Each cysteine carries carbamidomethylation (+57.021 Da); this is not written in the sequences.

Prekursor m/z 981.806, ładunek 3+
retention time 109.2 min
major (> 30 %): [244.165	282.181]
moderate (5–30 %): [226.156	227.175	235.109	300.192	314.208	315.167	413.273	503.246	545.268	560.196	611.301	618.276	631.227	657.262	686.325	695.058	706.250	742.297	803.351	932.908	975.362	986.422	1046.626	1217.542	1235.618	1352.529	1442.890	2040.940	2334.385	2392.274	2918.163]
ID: VSILEDAALDSFHSQISQQAANDSGDPK (fairly confident)
Modified residues: none
Chemical formula: C124H195N35O48
Theoretical neutral mass: 2942.3894 Da
Cleavages seen: 7 of 27
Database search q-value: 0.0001
Neutral mass: 2942.396 Da
Assigned peaks: 244.165 (y2) | 503.246 (y5) | 618.276 (y6) | 803.351 (y8) | 1217.542 (y12) | 300.192 (b3) | 413.273 (b4) | 226.156 (y2-H2O) | 282.181 (b3-H2O) | 227.175 (internal IL) | 235.109 (internal SF) | 314.208 (internal SIL)

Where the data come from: Derived from Dicentrarchus labrax. Recorded for this sample: material: liver; time: 85 days of feeding. Digestion of the proteins employed trypsin. The instrument in this experiment was Q Exactive.